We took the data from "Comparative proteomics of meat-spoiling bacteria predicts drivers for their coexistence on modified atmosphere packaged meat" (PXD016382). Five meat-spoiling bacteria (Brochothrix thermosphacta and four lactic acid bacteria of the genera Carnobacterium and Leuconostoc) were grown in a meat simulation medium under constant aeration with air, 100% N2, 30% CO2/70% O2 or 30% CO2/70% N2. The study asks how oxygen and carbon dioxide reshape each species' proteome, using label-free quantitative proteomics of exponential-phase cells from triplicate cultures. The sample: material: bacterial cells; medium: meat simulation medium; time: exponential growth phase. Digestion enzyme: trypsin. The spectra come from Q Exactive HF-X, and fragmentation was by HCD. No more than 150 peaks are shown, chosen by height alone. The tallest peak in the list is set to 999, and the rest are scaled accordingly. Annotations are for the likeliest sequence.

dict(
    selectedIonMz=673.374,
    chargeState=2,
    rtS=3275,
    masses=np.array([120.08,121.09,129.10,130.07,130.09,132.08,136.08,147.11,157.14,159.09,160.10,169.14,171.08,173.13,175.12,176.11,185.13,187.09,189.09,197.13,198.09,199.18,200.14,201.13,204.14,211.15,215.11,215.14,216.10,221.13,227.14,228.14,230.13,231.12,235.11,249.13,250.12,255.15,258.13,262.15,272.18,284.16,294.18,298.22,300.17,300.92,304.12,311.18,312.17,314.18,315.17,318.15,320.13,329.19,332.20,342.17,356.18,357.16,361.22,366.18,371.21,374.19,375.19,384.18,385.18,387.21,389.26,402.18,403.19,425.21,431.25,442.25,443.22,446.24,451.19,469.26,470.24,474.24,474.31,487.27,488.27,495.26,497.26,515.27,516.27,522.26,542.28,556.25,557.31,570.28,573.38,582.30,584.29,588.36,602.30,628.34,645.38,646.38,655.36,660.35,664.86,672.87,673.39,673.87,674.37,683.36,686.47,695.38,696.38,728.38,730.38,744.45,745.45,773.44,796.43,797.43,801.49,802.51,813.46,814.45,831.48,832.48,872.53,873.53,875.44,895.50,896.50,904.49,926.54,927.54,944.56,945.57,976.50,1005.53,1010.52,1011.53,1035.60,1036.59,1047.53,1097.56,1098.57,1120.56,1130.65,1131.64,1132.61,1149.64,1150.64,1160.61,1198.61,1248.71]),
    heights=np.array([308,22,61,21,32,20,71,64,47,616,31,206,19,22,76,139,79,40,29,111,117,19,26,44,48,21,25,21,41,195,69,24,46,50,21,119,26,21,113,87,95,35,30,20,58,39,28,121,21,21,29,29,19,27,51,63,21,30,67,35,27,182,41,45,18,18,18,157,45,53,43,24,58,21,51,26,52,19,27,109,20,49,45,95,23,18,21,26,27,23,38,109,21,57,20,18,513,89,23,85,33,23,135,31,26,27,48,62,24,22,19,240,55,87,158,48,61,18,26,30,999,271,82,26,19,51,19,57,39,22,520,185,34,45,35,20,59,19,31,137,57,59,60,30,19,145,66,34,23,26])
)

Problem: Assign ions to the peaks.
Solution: immonium W at 159.09, immonium W 13C at 160.10, internal LS-CO at 173.13, y(1) at 175.12, b(3)-H2O at 198.09, internal NI-CO at 200.14, internal LS at 201.13, b(3) at 216.10, internal NI at 228.14, internal AW-CO at 230.13, internal AW at 258.13, y(2) at 262.15, internal WL-CO at 272.18, internal WL at 300.17, y(3) at 361.22, a(4) at 374.19, a(4) 13C at 375.19, internal WLS at 387.21, b(4) at 402.18, b(4) 13C at 403.19, y(4) at 474.31, a(5) at 487.27, a(5) 13C at 488.27, b(5)-H2O at 497.26, b(5) at 515.27, b(5) 13C at 516.27, y(10)-NH3²⁺ at 557.31, b(6)-H2O at 584.29, y(5) at 588.36, b(6) at 602.30, y(6)-NH3 at 628.34, y(6) at 645.38, y(6) 13C at 646.38, precursor-NH3²⁺ at 664.86, b(7)-H2O at 683.36, y(7) at 744.45, y(7) 13C at 745.45, y(8)-NH3 at 814.45, y(8) at 831.48, y(8) 13C at 832.48, y(9) at 944.56, y(9) 13C at 945.57, y(10) at 1130.65, y(10) 13C at 1131.64

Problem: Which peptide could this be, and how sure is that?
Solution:
- GSAWLSVGNIVSR (near certain, 99%)
Probable second peptide in the scan: FTSDVTLSYQGK [z=2] - y(1) at 147.11, y(2) at 204.14, b(2) at 249.13, y(3) at 332.20, b(4) at 451.19, y(4) at 495.26, y(5) at 582.30, y(6) at 695.38, y(7) at 796.43, y(8) at 895.50, y(9) at 1010.52, y(10) at 1097.56, y(11) at 1198.61